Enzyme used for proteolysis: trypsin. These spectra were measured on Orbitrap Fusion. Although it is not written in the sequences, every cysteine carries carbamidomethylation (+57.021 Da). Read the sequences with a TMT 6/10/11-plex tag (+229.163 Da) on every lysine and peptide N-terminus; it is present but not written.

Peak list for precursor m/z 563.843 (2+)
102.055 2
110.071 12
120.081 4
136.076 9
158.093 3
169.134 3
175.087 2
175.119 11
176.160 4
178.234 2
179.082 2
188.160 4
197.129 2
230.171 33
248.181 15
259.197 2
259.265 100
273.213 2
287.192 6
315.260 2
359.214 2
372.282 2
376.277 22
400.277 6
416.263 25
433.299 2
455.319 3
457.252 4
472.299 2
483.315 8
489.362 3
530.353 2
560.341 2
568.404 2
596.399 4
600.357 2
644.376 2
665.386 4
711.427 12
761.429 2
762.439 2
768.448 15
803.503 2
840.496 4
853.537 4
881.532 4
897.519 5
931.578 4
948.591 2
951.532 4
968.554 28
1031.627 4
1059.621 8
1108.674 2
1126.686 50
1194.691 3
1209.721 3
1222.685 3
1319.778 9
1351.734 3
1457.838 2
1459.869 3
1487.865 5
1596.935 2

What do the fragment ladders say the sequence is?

The precursor appears at m/z 563.843 with charge 2+; its neutral mass is 1125.671 Da.

y series (read from the C-terminus; start 19.018, water plus a proton):
y1 175.119: +156.101 = R
y? 416.263: +241.144 = a gap consistent with L/I + Q
y? 644.376: +228.113 = a gap consistent with D + L/I, or E + V, or M + P
y? 840.496: +196.120 = a gap consistent with P + V
The whole peptide (MH+) lies 286.18 above the last y ion, matching G with the terminal +229.16

Start at 1.007 (a proton) and follow the b series from the N-terminus:
b1 287.192: +286.185 = G with the terminal +229.16
b3 483.315: +196.123 = a gap consistent with P + V
b4 596.399: +113.084 = L/I
b5 711.427: +115.028 = perhaps D
b6 768.448: +57.021 = G
b7 881.532: +113.084 = L/I
Step from the last b ion to MH+ less water: 227.14 = a gap consistent with A + R, or L/I + N, or Q + V

From b 881.532, y 175.119 and the neutral mass: 71.03 = A

Partial sequence: G<196.123>L<115.028>GLAR. L = Leu or Ile.

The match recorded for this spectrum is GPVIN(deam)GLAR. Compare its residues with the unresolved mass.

- PV: calculated 196.121, observed 196.123
- N(deam): calculated 115.027, observed 115.028
Peptide mass: 1125.671 Da (calculated).

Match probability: 99%
Annotated peaks:
prec	1126.686
cleaved tag	230.171
y4	416.263
b6	768.448
b5	711.427
y1	175.119
b3	483.315
b1	287.192
a7	853.537
b4	596.399
b7	881.532
y8	840.496
a3	455.319
y1-NH3	158.093
y6	644.376
a1	259.197
a4	568.404